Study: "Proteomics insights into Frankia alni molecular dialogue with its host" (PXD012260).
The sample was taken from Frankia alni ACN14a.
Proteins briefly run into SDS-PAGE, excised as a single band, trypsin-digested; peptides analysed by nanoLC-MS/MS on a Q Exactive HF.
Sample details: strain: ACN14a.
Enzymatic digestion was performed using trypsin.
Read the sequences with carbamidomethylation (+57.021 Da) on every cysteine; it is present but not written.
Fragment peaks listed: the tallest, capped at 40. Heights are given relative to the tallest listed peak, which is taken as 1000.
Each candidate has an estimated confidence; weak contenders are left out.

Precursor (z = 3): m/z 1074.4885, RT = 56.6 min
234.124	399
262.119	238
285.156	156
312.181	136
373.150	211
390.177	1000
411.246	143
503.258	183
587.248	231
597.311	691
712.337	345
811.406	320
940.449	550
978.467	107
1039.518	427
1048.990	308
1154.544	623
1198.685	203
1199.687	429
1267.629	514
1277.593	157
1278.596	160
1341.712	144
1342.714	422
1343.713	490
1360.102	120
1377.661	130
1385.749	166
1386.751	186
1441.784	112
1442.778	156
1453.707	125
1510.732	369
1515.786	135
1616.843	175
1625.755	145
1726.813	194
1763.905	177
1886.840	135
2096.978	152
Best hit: NFQISQYDEPLCTDGWLDVEVDGEVHR [99%]
Mods: only the fixed ones
Calculated monoisotopic mass: 3220.4408 Da
Error: +0.9 ppm
Neutral mass: 3220.444 Da
Stretches of unproven order: N1-F2, S5-E9, P10-L11, G23-E24, H26-R27
What each peak is:
| m/z | ion |
|---|---|
| 390.18 | b3 |
| 597.31 | y5 |
| 1154.54 | y10 |
| 940.45 | y8 |
| 1267.63 | y11 |
| 1039.52 | y9 |
| 234.12 | a2 |
| 1510.73 | y13 |
| 712.34 | y6 |
| 811.41 | y7 |
| 1048.99 | y18(2+) |
| 262.12 | b2 |
| 587.25 | PLCTD internal |
| 373.15 | b3-NH3 |
| 1726.81 | y15 |
| 503.26 | b4 |
| 2096.98 | y18 |
| 1625.76 | y14 |
| 411.25 | y3 |
| 312.18 | y2 |
| 1886.84 | y16 |
| 1453.71 | y12 |
| 1360.10 | y23(2+) |